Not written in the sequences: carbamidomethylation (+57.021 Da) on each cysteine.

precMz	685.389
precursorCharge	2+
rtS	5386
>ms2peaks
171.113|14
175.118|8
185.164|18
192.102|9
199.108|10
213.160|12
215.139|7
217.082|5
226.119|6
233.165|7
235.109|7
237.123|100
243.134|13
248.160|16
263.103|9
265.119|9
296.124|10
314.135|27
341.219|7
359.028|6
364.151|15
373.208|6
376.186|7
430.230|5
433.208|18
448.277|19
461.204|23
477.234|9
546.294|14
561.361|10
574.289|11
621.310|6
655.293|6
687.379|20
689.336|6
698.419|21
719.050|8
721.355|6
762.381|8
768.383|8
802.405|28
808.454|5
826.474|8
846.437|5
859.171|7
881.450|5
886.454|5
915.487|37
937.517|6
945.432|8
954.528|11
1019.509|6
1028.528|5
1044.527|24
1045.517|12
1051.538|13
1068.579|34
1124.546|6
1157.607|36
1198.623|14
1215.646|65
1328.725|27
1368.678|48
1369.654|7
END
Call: LVLELDGENVLR
Probability: 0.99
PTMs: none | Calculated mass: 1368.7613 Da | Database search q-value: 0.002 | Precursor neutral mass: 1368.763 Da | Order not fixed by the main ion series: L1-V2, G7-L11
Fragment assignments:
* 915.487 = y8
* 1157.607 = y10
* 802.405 = y7
* 1044.527 = y9
* 687.379 = y6
* 185.164 = a2
* 213.160 = b2
* 175.118 = y1
Probable co-eluting peptide: TYPTDFLFNQQHISLTK [z=3] - y2 248.160, b2 265.119, y4 448.277, y5 561.361, y6 698.419, y7 826.474, y8 954.528, y9 1068.579, y10 1215.646, y11 1328.725

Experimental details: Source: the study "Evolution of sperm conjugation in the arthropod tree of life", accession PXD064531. Recorded for this sample: organism: Cuerna striata; material: spermatostyles (pooled from several males); extract: SDS-PAGE gel slice, in-gel tryptic digest; fraction: gel slice 2. Digestion of the proteins employed trypsin. Mass spectrometer: Orbitrap Fusion Lumos.